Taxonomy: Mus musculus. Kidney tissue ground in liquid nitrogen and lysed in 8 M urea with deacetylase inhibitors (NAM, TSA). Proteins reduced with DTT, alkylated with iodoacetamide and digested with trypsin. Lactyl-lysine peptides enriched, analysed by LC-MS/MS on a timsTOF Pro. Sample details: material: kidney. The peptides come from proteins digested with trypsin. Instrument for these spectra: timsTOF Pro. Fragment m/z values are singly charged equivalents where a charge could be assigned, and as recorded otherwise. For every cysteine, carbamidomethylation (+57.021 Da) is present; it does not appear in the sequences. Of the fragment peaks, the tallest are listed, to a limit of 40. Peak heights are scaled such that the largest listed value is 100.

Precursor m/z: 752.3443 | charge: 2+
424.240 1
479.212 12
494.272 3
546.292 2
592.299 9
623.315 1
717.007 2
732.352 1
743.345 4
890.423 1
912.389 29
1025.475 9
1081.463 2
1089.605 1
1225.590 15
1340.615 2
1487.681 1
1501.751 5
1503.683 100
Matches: {"YDK[Lactyl]ICEEAFTR": "90%"}
Elemental formula: C65H98N16O23S
Calculated mass: 1502.6711 Da
Explained intensity: 93%
Measured neutral mass: 1502.674 Da
Order not shown by the fragments: C5-E6, F9-R11
Annotated peaks: 479.21 (b3), 494.27 (y4), 592.30 (b4), 623.32 (y5), 743.35 (p-H2O^2), 912.39 (y7), 1025.48 (y8), 1081.46 (b8), 1225.59 (y9), 1340.62 (y10), 1503.68 (p)